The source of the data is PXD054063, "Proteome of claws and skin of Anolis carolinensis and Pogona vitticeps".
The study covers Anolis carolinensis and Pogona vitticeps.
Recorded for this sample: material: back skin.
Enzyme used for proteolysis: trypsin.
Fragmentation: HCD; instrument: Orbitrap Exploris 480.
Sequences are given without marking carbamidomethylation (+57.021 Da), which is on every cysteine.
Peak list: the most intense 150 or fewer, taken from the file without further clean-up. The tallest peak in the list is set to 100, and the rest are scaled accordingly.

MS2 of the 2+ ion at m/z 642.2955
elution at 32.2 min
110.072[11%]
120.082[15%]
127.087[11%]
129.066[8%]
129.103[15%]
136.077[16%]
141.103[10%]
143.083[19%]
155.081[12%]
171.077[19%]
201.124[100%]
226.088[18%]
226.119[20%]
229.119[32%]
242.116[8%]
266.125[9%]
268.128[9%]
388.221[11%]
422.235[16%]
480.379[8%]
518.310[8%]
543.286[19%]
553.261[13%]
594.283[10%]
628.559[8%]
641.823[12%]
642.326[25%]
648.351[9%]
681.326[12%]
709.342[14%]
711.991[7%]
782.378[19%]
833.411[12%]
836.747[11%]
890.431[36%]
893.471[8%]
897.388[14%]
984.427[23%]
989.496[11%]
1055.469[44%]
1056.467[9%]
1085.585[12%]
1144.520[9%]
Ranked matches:
1. DIASDTSGDFQK - 99%
PTMs: none
Molecular formula: C53H82N14O23
Error: +6.8 ppm
Bonds covered: 7 of 11
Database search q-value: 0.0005
Order taken from the database: D1-I2, G8-D9, F10-K12
Fragment matches: y3 +FQK (422.235); y5 +GD (594.283); y6 +S (681.326); y7 +T (782.378); y8 +D (897.388); y9 +S (984.427); y10 +A (1055.469); b2 +DI (229.119); y1-H2O (129.103); a2 (201.124); imm F (120.082); y10 13C (1056.467)